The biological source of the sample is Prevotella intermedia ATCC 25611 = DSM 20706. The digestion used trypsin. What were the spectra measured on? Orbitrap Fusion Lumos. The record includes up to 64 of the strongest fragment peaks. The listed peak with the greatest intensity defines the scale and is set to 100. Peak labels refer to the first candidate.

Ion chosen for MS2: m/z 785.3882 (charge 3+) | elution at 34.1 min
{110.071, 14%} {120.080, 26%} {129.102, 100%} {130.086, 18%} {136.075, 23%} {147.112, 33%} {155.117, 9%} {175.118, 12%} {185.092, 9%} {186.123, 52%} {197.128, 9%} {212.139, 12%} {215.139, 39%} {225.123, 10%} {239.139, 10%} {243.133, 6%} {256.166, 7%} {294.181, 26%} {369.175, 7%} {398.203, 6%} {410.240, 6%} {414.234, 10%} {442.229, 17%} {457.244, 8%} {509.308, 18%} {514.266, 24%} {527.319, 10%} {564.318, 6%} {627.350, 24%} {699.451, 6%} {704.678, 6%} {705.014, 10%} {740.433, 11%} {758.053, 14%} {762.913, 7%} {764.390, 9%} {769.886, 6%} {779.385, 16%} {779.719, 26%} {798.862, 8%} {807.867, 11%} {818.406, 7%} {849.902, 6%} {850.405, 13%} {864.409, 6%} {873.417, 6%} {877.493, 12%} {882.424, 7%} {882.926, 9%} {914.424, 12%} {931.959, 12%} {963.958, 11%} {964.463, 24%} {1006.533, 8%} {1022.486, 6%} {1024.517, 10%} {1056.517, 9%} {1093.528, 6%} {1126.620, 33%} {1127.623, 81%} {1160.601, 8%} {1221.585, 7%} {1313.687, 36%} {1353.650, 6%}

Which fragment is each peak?
147.112 is y1; 294.181 is y2; 457.244 is y3; 514.266 is y4; 627.350 is y5; 740.433 is y6; 877.493 is y7; 1006.533 is y8; 1353.650 is y11; 769.886 is y13(2+); 849.902 is y14(2+); 914.424 is y15(2+); 963.958 is y16(2+); 1056.517 is y18(2+); 704.678 is y18(3+); 243.133 is b2; 527.319 is b5; 873.417 is b8; 807.867 is b14(2+); 864.409 is b15(2+); 129.102 is y1-H2O; 130.086 is y1-NH3; 882.424 is y15-CH4SO(2+); 931.959 is y16-CH4SO(2+); 1024.517 is y18-CH4SO(2+); 225.123 is b2-H2O; 410.240 is b4-H2O; 509.308 is b5-H2O; 798.862 is b14-H2O(2+); 1022.486 is b18-NH3(2+); 215.139 is a2; 779.385 is precursor-H2O(3+); 779.719 is precursor-NH3(3+); 186.123 is int. GK; 414.234 is int. GKVE; 110.071 is imm. H; 120.080 is imm. F; 136.075 is imm. Y; 705.014 is y18(3+) iso1; 850.405 is y14(2+) iso1; 882.926 is y15-CH4SO(2+) iso1; 964.463 is y16(2+) iso1

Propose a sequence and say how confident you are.
ELGKVEC[+57.0215]GKEAM[+15.9949]EHILGYFK
Confidence: 0.99
Other contenders: none found